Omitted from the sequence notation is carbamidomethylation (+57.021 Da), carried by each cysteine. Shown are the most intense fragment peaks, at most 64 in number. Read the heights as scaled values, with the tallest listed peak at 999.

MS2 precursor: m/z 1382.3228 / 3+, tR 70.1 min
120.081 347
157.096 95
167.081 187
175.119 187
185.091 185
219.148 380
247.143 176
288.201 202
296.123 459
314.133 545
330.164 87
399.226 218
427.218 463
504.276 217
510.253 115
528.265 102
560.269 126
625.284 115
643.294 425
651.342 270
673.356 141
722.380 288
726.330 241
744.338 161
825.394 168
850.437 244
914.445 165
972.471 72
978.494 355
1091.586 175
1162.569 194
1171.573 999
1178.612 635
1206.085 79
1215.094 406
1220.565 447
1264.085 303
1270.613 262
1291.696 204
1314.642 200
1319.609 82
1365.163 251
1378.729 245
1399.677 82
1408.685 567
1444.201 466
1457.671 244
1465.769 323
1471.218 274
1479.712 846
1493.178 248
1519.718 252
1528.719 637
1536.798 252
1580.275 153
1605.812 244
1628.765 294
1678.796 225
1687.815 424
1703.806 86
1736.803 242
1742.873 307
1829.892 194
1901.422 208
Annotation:
| m/z | ion |
|---|---|
| 175.119 | y1 |
| 288.201 | y2 |
| 504.276 | y4 |
| 651.342 | y5 |
| 722.380 | y6 |
| 850.437 | y7 |
| 978.494 | y8 |
| 1091.586 | y9 |
| 1178.612 | y10 |
| 1291.696 | y11 |
| 1378.729 | y12 |
| 1465.769 | y13 |
| 1536.798 | y14 |
| 1703.806 | y15 |
| 1220.565 | y22 2+ |
| 1264.085 | y23 2+ |
| 1457.671 | y27 2+ |
| 1493.178 | y28 2+ |
| 1528.719 | y29 2+ |
| 1628.765 | y31 2+ |
| 1736.803 | y33 2+ |
| 247.143 | b2 |
| 560.269 | b5 |
| 673.356 | b6 |
| 1605.812 | y15-H3PO4 |
| 1742.873 | y16-H3PO4 |
| 1829.892 | y17-H3PO4 |
| 1171.573 | y22-H3PO4 2+ |
| 1215.094 | y23-H3PO4 2+ |
| 1319.609 | y24-NH3 2+ |
| 1314.642 | y25-H3PO4 2+ |
| 1365.163 | y26-H3PO4 2+ |
| 1408.685 | y27-H3PO4 2+ |
| 1444.201 | y28-H3PO4 2+ |
| 1479.712 | y29-H3PO4 2+ |
| 1519.718 | y29-H2O 2+ |
| 972.471 | b9-H2O |
| 1687.815 | b17-H2O |
| 219.148 | a2 |
| 157.096 | int PS-CO |
| 167.081 | int PS-H2O |
| 185.091 | int PS |
| 296.123 | int PSE-H2O |
| 314.133 | int PSE |
| 330.164 | int SEI |
| 427.218 | int PSEI |
| 528.265 | int PSEIT |
| 643.294 | int PSEITD |
| 120.081 | imm. F |
Putative peptide: VFPSEITDTVAASTAQSPGMNLSHS[Phospho]ASSLSLQQAFSELR
Confidence: strong, 95%
Modifications: phosphorylation on S25 | Formula: C174H279N48O65PS | Mass error: +0.1 ppm | Matched intensity: 85% | Protein: Serine/threonine-protein kinase WNK1 (WNK1, Q9H4A3) | Position in protein: 1273-1311 | Organism: Homo sapiens | Measured neutral mass: 4143.947 Da | Order taken from the database: V1-F2, P3-E5, T7-D8, T9-V10, S13-Q16, P18-H24, S36-E37

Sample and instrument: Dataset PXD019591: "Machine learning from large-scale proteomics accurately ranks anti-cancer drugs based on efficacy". Organism(s): Homo sapiens. Conditions of this sample: material: cancer cell line. The peptides result from digestion with trypsin. Instrument used: Q Exactive Plus.